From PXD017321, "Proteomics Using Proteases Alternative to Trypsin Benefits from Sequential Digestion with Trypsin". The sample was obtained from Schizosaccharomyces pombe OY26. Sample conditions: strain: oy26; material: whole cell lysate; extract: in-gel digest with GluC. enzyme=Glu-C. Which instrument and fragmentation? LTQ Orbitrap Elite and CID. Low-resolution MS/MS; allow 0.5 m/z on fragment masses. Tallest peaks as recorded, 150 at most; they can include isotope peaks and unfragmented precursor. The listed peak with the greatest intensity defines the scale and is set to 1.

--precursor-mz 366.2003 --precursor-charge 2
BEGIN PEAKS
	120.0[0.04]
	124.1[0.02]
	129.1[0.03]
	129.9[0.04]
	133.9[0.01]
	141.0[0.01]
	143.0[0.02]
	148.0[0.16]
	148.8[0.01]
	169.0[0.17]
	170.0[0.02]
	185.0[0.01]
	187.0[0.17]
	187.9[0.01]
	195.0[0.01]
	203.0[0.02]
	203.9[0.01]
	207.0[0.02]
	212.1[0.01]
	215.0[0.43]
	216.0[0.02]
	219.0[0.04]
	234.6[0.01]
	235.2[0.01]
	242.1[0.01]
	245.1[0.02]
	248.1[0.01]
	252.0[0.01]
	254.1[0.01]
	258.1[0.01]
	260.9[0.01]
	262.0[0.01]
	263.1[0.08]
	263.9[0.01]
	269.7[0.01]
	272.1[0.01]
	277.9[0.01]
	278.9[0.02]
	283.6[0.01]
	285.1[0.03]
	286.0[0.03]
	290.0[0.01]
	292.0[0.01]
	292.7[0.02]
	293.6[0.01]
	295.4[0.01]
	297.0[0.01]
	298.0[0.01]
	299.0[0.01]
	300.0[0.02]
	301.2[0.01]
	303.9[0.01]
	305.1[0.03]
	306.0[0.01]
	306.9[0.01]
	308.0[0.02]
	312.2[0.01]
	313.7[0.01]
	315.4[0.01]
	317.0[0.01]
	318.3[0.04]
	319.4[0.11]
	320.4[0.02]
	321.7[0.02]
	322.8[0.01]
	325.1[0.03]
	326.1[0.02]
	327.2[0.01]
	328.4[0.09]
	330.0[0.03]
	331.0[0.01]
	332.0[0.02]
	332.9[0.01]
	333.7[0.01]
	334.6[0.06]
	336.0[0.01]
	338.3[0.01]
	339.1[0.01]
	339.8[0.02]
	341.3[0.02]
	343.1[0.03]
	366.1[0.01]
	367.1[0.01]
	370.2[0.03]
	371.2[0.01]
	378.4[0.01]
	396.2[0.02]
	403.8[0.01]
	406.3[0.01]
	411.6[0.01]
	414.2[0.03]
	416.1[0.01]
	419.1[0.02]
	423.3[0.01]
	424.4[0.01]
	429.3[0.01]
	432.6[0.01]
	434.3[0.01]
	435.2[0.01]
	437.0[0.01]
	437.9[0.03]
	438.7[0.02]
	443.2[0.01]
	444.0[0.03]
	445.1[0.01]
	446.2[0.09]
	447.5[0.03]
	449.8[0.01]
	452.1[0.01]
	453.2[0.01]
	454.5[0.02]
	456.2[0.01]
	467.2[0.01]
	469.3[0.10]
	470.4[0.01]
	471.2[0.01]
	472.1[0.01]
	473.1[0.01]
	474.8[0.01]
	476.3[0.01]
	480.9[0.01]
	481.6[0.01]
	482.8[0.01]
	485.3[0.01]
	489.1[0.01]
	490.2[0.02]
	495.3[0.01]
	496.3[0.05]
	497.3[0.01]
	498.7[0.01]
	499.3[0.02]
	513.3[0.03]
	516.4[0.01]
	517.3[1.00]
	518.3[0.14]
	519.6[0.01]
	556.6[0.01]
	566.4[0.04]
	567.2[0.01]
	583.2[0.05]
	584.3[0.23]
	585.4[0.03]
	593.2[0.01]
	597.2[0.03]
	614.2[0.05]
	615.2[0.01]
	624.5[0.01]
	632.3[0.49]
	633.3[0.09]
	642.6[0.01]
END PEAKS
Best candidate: VDAKVAE
Match confidence: 0.99
Modifications: none; Calculated monoisotopic mass: 730.3861 Da; Mass error: -0.1 ppm; Intensity explained: 57%; Backbone bonds with an ion: 6 of 6; Organism: Schizosaccharomyces pombe; Neutral mass: 730.386 Da
Peak annotations: y1 = 148.0, a2 = 187.0, b2 = 215.0, y2 = 219.0, b4 = 414.2, y4 = 446.2, b5-17 = 496.3, b5-17 iso1 = 497.3, y5-18 = 499.3, b5 = 513.3, y5 = 517.3, y5 iso1 = 518.3, b6-18 = 566.4, b6-18 iso1 = 567.2, b6 = 584.3, b6 iso1 = 585.4, y6-18 = 614.2, y6-18 iso1 = 615.2, y6 = 632.3, y6 iso1 = 633.3